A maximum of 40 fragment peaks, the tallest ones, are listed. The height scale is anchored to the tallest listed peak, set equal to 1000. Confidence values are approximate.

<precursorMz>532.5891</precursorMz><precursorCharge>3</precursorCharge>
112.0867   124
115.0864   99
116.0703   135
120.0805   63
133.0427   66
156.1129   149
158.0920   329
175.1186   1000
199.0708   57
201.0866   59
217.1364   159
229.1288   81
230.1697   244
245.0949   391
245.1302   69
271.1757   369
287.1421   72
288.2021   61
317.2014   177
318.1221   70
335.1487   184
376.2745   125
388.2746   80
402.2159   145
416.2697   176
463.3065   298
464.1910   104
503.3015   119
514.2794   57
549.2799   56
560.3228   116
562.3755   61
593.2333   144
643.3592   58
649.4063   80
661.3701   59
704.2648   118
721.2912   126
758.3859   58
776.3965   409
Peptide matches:
* [+229.1629]-SVSGTDVQEEC[+57.0215]R (high, 99%)
Mods: a TMT 6/10/11-plex tag on the N-terminus and carbamidomethylation on C11 | Chemical formula: C60[13C]4H107N18[15N]O26S | Precursor error: -0.3 ppm | Explained intensity: 59% | Cleavages seen: 11 of 11 | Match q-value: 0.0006 | Order not fixed by the main ion series: none
Annotated peaks:
112.09: immonium R-NH3
133.04: immonium C(cam)
158.09: y1-NH3
175.12: y1
230.17: tag ion
317.20: b1
318.12: y2-NH3
335.15: y2
388.27: a2
416.27: b2
464.19: y3
503.30: b3
560.32: b4
593.23: y4
643.36: b5-H2O
661.37: b5
704.26: y5-NH3
721.29: y5
758.39: b6-H2O
776.40: b6

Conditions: Species: Homo sapiens. The sample: strain: KKU-213; material: biliary tract cancer cells; extract: whole proteome. For digestion, trypsin was used. Spectrometer: Q Exactive.